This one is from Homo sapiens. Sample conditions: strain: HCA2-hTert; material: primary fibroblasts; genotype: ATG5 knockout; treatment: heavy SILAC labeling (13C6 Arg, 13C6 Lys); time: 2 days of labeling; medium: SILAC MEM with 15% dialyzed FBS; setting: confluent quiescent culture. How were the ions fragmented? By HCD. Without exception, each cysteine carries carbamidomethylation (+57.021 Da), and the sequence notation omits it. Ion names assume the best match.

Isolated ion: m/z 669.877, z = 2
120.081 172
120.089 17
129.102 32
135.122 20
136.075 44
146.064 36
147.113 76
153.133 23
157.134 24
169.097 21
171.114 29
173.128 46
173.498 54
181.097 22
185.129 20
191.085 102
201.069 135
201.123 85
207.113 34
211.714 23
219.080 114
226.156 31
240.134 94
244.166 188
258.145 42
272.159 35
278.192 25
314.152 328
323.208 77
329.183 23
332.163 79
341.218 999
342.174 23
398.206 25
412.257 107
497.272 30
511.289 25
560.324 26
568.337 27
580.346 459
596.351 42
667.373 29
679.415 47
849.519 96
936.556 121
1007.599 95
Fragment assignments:
147.113,y1+ +K
244.166,y2+ +P
341.218,y3+ +P
412.257,y4+ +A
580.346,y6+ +PA
679.415,y7+ +V
849.519,y9+ +GL
936.556,y10+ +S
1007.599,y11+ +A
219.080,b2+ +MS
332.163,b3+ +L
129.102,y1-H2O+
226.156,y2-H2O+
323.208,y3-H2O+
201.069,b2-H2O+
314.152,b3-H2O+
191.085,a2+
157.134,LA-CO internal
169.097,PA internal
171.114,GL internal
173.128,SL-CO internal
185.129,LA internal
201.123,SL internal
240.134,PAA internal
258.145,SGL internal
272.159,SLA internal
329.183,LASG internal
Putative peptide: MSLASGLVPAAPPK
Certainty: near certain
PTMs: none | Protein match: Microtubule-associated protein 4 (MAP4, P27816) | Protein positions: 741-754 | Neutral mass: 1337.739 Da | Order taken from the database: M1-S2, G6-L7, P9-A10